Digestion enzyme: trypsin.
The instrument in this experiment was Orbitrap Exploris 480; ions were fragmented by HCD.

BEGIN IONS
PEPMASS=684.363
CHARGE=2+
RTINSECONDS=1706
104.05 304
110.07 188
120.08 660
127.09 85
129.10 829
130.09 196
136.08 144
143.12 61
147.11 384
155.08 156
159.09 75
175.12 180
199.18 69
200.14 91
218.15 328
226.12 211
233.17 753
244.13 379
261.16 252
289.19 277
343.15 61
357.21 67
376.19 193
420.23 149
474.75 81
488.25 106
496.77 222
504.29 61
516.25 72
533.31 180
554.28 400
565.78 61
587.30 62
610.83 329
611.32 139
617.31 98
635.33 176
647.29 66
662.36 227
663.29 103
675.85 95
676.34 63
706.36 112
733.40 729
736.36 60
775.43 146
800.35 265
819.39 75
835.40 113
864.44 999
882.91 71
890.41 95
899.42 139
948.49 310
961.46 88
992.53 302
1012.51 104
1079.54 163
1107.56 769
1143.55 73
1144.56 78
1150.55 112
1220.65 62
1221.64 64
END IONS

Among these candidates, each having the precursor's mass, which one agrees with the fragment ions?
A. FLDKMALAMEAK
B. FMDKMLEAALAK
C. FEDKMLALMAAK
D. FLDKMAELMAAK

Pick D, FLDKMAELMAAK. The matched b and y ions number 17 for A, 5 for B, 12 for C and 24 for D.

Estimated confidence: 0.99
Labelled peaks: 104.05 (immonium M); 120.08 (immonium F); 129.10 (y1-H2O); 130.09 (y1-NH3); 147.11 (y1); 200.14 (y2-H2O); 218.15 (y2); 233.17 (a2); 244.13 (int. DK); 261.16 (b2); 289.19 (y3); 357.21 (int. LDK); 376.19 (b3); 420.23 (y4); 474.75 (b8²⁺); 488.25 (y9-NH3²⁺); 496.77 (y9²⁺); 504.29 (b4); 533.31 (y5); 554.28 (y10²⁺); 610.83 (y11²⁺); 617.31 (b5-H2O); 635.33 (b5); 662.36 (y6); 675.85 (prec-NH3²⁺); 706.36 (b6); 733.40 (y7); 835.40 (b7); 864.44 (y8); 948.49 (b8); 992.53 (y9); 1079.54 (b9); 1107.56 (y10); 1150.55 (b10); 1220.65 (y11)